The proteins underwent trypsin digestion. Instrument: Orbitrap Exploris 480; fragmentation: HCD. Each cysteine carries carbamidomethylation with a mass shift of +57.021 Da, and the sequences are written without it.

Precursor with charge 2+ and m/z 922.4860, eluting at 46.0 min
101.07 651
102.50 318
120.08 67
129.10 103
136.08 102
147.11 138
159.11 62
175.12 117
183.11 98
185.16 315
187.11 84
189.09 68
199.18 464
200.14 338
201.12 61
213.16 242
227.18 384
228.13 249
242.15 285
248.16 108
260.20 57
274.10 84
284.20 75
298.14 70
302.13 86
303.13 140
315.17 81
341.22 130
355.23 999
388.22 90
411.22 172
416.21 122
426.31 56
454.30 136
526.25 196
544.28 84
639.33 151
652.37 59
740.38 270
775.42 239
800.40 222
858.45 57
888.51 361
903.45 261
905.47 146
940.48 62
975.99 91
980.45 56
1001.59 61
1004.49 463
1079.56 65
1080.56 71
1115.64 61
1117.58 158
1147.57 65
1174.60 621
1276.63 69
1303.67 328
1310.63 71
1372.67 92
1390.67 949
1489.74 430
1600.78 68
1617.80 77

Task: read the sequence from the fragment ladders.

For the precursor at m/z 922.4860 in charge state 2+, the neutral mass is 1842.957 Da.

Reading from the C-terminal end, the y series starts at water plus a proton (19.018):
y1 147.11: +128.09 = K
y2 248.16: +101.05 = T
y3 411.22: +163.06 = Y
y4 526.25: +115.03 = D
y5 639.33: +113.08 = L/I
y6 740.38: +101.05 = T
y7 903.45: +163.07 = Y
y8 1004.49: +101.04 = T
y9 1117.58: +113.09 = L/I
y10 1174.60: +57.02 = G
y12 1390.67: +216.07 = possibly D + T, or E + S
y13 1489.74: +99.07 = V
y14 1617.80: +128.06 = Q
Between the last y ion and the whole peptide (MH+): 226.16 = perhaps L/I + L/I

b-ion series, N-terminus onward, starting at 1.007 (a proton):
b2 227.18: +226.17 = perhaps L/I + L/I
b3 355.23: +128.05 = Q
b4 454.30: +99.07 = V

These singly charged ions give only part of the sequence: {226.17}QV{216.07}GLTYTLDYTK. Any L could be I.

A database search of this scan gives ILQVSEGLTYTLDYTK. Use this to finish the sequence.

IL weighs 226.168, for the gap of 226.17.
SE weighs 216.075, for the gap of 216.07.
Total: 1842.961 Da calculated, 1842.957 Da from the precursor.

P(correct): 99%
Peak assignments: 101.07 = immonium Q; 129.10 = y1-H2O; 136.08 = immonium Y; 147.11 = y1; 159.11 = internal-VS-CO; 187.11 = internal-VS; 199.18 = a2; 200.14 = internal-QV-CO; 227.18 = b2; 228.13 = internal-QV; 242.15 = internal-LQ; 248.16 = y2; 274.10 = internal-SEG; 315.17 = internal-QVS; 341.22 = internal-LQV; 355.23 = b3; 411.22 = y3; 426.31 = a4; 454.30 = b4; 526.25 = y4; 639.33 = y5; 652.37 = b6-H2O; 740.38 = y6; 800.40 = y14-H2O++; 903.45 = y7; 1004.49 = y8; 1117.58 = y9; 1174.60 = y10; 1372.67 = y12-H2O; 1390.67 = y12; 1489.74 = y13; 1600.78 = y14-NH3; 1617.80 = y14